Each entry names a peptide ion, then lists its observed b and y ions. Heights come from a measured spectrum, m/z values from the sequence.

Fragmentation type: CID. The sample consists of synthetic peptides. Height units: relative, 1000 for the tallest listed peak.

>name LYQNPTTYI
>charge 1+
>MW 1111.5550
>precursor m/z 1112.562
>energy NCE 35
idx	mz	relative abundance	label
1	396.213	40	y3
2	405.213	10	b3
3	519.256	60	b4
4	594.313	500	y5
5	616.309	20	b5
6	708.356	170	y6
7	717.357	70	b6
8	818.404	450	b7
9	836.415	160	y7
10	981.468	1000	b8
11	999.478	20	y8

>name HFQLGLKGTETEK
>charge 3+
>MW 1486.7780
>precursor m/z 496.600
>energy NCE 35
idx	mz	relative abundance	label
1	147.113	50	y1
2	263.642	20	b4(2+)
3	276.155	60	y2
4	285.135	230	b2
5	292.153	160	b5(2+)
6	332.661	20	y6(2+)
7	377.203	190	y3
8	396.709	130	y7(2+)
9	412.742	10	b7(2+)
10	413.193	100	b3
11	441.253	30	b8(2+)
12	453.251	70	y8(2+)
13	481.761	160	y9(2+)
14	491.777	20	b9(2+)
15	506.246	30	y4
16	526.277	100	b4
17	538.303	60	y10(2+)
18	556.298	90	b10(2+)
19	583.299	240	b5
20	602.333	310	y11(2+)
21	606.822	40	b11(2+)
22	607.293	100	y5
23	664.315	760	y6
24	671.344	200	b12(2+)
25	675.867	1000	y12(2+)
26	696.383	590	b6
27	792.410	140	y7
28	824.478	40	b7
29	905.494	10	y8
30	962.515	20	y9
31	1075.599	30	y10

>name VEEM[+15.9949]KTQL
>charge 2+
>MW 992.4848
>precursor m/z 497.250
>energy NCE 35
idx	mz	relative abundance	label
1	229.118	400	b2
2	245.155	10	y4(2+)
3	260.160	50	y2
4	358.161	80	b3
5	361.208	50	y3
6	367.673	30	b6(2+)
7	383.194	200	y6(2+)
8	431.702	800	b7(2+)
9	447.715	90	y7(2+)
10	489.303	450	y4
11	505.196	60	b4
12	633.291	70	b5
13	636.339	170	y5
14	734.339	130	b6
15	765.381	1000	y6
16	862.398	130	b7
17	894.424	80	y7

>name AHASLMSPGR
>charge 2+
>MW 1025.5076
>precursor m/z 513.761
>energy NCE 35
idx	mz	relative abundance	label
1	175.119	20	y1
2	209.103	460	b2
3	280.140	250	b3
4	329.193	110	y3
5	330.679	10	y6(2+)
6	349.668	20	b7(2+)
7	367.172	70	b4
8	416.225	240	y4
9	478.243	210	y9(2+)
10	480.257	170	b5
11	547.266	380	y5
12	611.297	180	b6
13	660.350	140	y6
14	698.329	90	b7
15	747.382	500	y7
16	818.419	1000	y8
17	852.403	20	b9

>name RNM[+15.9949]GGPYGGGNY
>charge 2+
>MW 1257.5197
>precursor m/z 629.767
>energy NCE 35
idx	mz	relative abundance	label
1	271.151	40	b2
2	296.124	80	y2
3	353.146	50	y3
4	410.167	100	y4
5	418.187	110	b3
6	425.187	10	b8(2+)
7	453.698	60	b9(2+)
8	467.188	430	y5
9	475.208	90	b4
10	482.209	60	b10(2+)
11	532.230	290	b5
12	539.230	760	b11(2+)
13	727.305	200	y7
14	784.326	70	y8
15	792.346	1000	b7
16	841.348	90	y9
17	849.367	340	b8
18	906.389	180	b9
19	963.410	200	b10
20	988.383	50	y10
21	1077.453	60	b11

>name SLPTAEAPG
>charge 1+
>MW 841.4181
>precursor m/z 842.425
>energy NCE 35
idx	mz	relative abundance	label
1	399.224	70	b4
2	470.261	160	b5
3	599.304	110	b6
4	642.309	320	y7
5	670.341	1000	b7
6	767.393	30	b8

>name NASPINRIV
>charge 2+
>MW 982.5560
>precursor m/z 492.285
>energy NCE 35
idx	mz	relative abundance	label
1	186.087	360	b2
2	231.170	20	y2
3	273.119	170	b3
4	356.229	160	y6(2+)
5	377.204	40	b7(2+)
6	387.271	20	y3
7	399.745	330	y7(2+)
8	433.746	430	b8(2+)
9	435.264	40	y8(2+)
10	483.256	770	b5
11	501.314	40	y4
12	614.398	20	y5
13	711.451	1000	y6
14	753.400	30	b7
15	798.483	350	y7
16	866.484	30	b8

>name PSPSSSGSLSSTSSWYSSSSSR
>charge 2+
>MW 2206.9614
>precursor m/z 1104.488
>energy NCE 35
idx	mz	relative abundance	label
1	436.215	10	y4
2	523.247	20	y5
3	610.279	130	y6
4	773.342	150	y7
5	800.378	20	b9
6	833.371	20	y16(2+)
7	876.887	50	y17(2+)
8	887.411	20	b10
9	920.403	20	y18(2+)
10	959.422	80	y8
11	974.443	20	b11
12	1012.446	1000	y20(2+)
13	1046.454	110	y9
14	1055.962	90	y21(2+)
15	1075.490	10	b12
16	1133.486	120	y10
17	1162.522	20	b13
18	1234.533	90	y11
19	1321.566	160	y12
20	1408.598	270	y13
21	1435.634	10	b15
22	1521.682	70	y14
23	1598.697	20	b16
24	1608.714	40	y15
25	1665.735	70	y16
26	1752.767	40	y17
27	1839.799	30	y18

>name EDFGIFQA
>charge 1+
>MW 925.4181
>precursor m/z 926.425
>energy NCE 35
idx	mz	relative abundance	label
1	365.182	270	y3
2	392.145	40	b3
3	449.167	40	b4
4	478.266	30	y4
5	535.287	80	y5
6	562.251	540	b5
7	682.356	290	y6
8	709.319	700	b6
9	797.383	10	y7
10	837.378	1000	b7

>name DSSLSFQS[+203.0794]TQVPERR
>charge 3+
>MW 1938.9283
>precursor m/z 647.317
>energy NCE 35
idx	mz	relative abundance	label
1	725.868	20	y10(2+)
2	769.384	60	y11(2+)
3	869.442	1000	y13(2+)

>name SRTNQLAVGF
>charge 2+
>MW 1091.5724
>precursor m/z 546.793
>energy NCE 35
idx	mz	relative abundance	label
1	166.086	130	y1
2	223.108	490	y2
3	322.176	250	y3
4	386.209	110	b7(2+)
5	393.213	100	y4
6	435.743	540	b8(2+)
7	459.231	20	b4
8	464.254	530	b9(2+)
9	506.297	70	y5
10	587.290	80	b5
11	700.374	170	b6
12	771.411	590	b7
13	849.446	20	y8
14	870.479	1000	b8
15	927.501	190	b9